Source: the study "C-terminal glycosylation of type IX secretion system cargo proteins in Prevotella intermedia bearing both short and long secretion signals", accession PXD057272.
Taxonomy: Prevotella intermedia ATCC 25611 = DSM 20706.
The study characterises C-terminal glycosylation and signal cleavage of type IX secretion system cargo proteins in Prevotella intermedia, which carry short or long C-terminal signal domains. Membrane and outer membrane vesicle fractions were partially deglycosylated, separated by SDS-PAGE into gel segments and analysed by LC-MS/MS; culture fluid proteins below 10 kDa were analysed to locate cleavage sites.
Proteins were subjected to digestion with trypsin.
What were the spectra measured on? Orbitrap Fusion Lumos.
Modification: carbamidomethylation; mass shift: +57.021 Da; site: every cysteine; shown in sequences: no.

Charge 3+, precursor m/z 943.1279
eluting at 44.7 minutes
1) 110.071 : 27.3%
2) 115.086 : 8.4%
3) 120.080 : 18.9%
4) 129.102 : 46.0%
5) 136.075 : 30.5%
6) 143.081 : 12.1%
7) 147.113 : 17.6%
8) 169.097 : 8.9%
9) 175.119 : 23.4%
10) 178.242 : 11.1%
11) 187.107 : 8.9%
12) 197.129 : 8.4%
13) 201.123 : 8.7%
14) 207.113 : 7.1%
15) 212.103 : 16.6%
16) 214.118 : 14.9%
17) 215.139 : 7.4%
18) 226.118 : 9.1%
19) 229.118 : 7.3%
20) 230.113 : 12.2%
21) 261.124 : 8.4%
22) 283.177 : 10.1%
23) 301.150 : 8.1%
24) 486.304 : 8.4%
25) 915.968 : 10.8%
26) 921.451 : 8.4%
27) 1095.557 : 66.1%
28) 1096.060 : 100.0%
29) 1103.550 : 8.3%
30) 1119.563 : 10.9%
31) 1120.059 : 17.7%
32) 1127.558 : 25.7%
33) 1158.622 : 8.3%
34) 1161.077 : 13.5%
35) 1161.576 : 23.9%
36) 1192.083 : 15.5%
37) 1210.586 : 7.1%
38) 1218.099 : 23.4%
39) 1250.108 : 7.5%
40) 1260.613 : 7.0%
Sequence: AASVNM(ox)PYVNERWAGGM(ox)LTNFPTIR
Reliability: 0.90
Modified residues: oxidation on M6 and oxidation on M17
Chemical formula: C124H191N35O37S2
Mass error: +1.3 ppm
Intensity explained: 30%
Backbone bonds with an ion: 6 of 24
Precursor neutral mass: 2826.362 Da
Order not fixed by the main ion series: N5-M6, P7-F21, P22-I24
Assigned peaks: a2 at 115.086; imm. F at 120.080; imm. Y at 136.075; b2 at 143.081; y1 at 175.119; b3-H2O at 212.103; b3 at 230.113; int(SVN) at 301.150; y4 at 486.304; y19++ at 1119.563; y19++ iso1 at 1120.059; y11-CH4SO at 1158.622; y21-CH4SO++ at 1218.099; y21++ at 1250.108